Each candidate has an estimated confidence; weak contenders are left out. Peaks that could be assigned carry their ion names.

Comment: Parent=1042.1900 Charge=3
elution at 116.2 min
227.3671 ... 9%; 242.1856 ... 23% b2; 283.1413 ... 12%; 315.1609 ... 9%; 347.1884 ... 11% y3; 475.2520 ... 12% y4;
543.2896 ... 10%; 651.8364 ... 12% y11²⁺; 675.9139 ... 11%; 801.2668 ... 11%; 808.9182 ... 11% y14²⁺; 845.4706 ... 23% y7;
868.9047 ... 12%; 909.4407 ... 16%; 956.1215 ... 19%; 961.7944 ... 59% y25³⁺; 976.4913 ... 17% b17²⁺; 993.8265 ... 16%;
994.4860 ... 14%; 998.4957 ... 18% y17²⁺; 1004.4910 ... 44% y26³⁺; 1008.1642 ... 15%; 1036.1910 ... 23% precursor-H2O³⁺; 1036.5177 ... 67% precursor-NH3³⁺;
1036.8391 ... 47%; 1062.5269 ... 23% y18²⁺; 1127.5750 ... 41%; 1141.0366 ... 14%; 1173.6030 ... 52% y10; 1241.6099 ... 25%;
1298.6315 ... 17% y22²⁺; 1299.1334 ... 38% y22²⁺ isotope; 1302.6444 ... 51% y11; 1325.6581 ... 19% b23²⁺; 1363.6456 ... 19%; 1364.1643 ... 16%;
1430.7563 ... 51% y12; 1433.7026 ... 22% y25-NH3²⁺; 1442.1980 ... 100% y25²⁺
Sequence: LKGTEDEVEKYSESVKEAQEKLEQAEK
Confidence: 0.90
Other contenders: none
Modified residues: none | Error: +0.7 ppm | Cleavages seen: 12 of 26 | From protein: Tropomyosin beta chain (TPM2, P07951) | Species: Homo sapiens | Neutral mass: 3123.548 Da | Residues whose order the peaks leave open: G3-E5, D6-E9, Y11-E13, S14-V15, A18-E20, K21-E23, A25-K27

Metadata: The specimen is from Homo sapiens. Recorded for this sample: material: saphenous vein tissue; clinical group: varicose vein; extract: 0.5 M NaCl extract. Digest: trypsin. Ion dissociation was performed by HCD.